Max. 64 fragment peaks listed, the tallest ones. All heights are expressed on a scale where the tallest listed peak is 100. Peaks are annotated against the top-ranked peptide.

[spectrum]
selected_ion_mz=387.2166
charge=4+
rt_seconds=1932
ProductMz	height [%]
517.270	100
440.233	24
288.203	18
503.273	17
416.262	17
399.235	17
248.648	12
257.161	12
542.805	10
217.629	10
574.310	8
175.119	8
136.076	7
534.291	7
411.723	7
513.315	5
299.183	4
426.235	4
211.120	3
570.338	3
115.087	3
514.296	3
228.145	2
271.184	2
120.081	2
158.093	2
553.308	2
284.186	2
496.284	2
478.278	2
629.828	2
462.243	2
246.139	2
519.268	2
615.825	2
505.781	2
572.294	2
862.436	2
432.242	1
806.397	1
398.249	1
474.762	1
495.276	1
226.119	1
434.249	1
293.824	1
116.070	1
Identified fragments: imm(F) at 120.081, imm(Y) at 136.076, y1-NH3 at 158.093, y1 at 175.119, b2-NH3 at 211.120, int. PQ at 226.119, b2 at 228.145, y4-NH3(2+) at 248.648, y4(2+) at 257.161, a3 at 271.184, y2 at 288.203, b8(3+) at 293.824, b3 at 299.183, y3-H2O at 398.249, y3-NH3 at 399.235, b7(2+) at 411.723, y3 at 416.262, y8-NH3(2+) at 432.242, a4 at 434.249, b8(2+) at 440.233, b4 at 462.243, y4-NH3 at 496.284, y9-NH3(2+) at 505.781, y4 at 513.315, y9(2+) at 514.296, b10(2+) at 517.270, b5 at 519.268, y10-NH3(2+) at 534.291, y10(2+) at 542.805, y5-NH3 at 553.308, y5 at 570.338, y11-NH3(2+) at 615.825, b12(2+) at 629.828, b8-NH3 at 862.436
First choice: ARAYGFRGPGPQLR, probability 99%
Modifications: none
Explained intensity: 84%
Bond coverage: 11 of 13
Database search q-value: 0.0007
Protein: Chromogranin-A (CHGA, P10645)
Organism: Homo sapiens
Precursor neutral mass: 1544.837 Da
Order taken from the database: A1-R2, F6-R7

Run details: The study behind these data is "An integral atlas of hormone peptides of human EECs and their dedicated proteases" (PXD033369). The sample under study is from Homo sapiens. Recorded for this sample: genotype: wild type. Take into account that no protease digestion was applied to these peptides. The measurements were made on Orbitrap Exploris 480.